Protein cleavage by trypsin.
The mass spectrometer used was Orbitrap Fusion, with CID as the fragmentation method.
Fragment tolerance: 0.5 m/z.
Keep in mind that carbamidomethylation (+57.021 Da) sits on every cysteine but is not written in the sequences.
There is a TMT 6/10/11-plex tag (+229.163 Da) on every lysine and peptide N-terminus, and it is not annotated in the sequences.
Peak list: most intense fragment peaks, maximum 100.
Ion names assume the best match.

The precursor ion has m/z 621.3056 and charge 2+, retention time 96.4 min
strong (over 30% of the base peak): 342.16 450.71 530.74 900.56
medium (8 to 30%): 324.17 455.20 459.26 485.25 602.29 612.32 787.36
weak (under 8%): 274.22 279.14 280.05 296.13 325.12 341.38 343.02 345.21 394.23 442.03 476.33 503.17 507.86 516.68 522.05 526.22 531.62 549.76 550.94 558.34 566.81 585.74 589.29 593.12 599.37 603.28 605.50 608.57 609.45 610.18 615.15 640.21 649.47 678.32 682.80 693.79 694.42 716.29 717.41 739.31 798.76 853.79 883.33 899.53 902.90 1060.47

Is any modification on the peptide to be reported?
No reportable modification.

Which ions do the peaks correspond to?
mz,ion
342.16,y2
455.20,y3
526.22,y4
640.21,y5
602.29,b4
716.29,b5
787.36,b6
900.56,b7
1060.47,b8
324.17,y2-H2O
485.25,b3-H2O
883.33,b7-NH3
612.32,p-H2O++
603.28,b4 iso1
717.41,b5 iso1

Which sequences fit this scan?
DSAVNAICY
Posterior probability: 99%

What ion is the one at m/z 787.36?
m/z 787.36 is identified as b6, representing the first 6 residues (DSAVNA), charge 1+.